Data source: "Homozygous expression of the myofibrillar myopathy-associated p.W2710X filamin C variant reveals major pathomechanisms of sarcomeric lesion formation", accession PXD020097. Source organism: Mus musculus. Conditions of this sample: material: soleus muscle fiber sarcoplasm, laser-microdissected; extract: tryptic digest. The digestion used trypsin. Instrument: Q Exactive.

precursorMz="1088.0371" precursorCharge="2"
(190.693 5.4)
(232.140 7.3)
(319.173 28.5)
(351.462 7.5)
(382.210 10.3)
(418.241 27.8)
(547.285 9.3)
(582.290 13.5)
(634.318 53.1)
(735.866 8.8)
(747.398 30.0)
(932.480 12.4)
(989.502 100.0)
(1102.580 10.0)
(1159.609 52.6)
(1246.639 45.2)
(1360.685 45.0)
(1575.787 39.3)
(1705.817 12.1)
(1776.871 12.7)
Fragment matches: 232.140 -> y2 +GR, 319.173 -> y3 +S, 418.241 -> y4 +V, 547.285 -> y5 +E, 634.318 -> y6 +S, 747.398 -> y7 +L, 932.480 -> y9 +GQ, 989.502 -> y10 +G, 1102.580 -> y11 +L, 1159.609 -> y12 +G, 1246.639 -> y13 +S, 1360.685 -> y14 +N, 1575.787 -> y16 +SQ, 735.866 -> y15-H2O²⁺, 382.210 -> b5-H2O, 582.290 -> b7-H2O
Best match: AGLGTAESQNSGLGGQLSEVSGR
Posterior probability: 99%
Modifications: none; Elemental formula: C87H147N29O36; Calculated monoisotopic mass: 2174.0564 Da; Explained intensity: 93%; Bonds covered: 13 of 22; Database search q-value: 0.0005; Protein: Synaptopodin 2-like protein (Synpo2l, Q8BWB1); Protein's organism: Mus musculus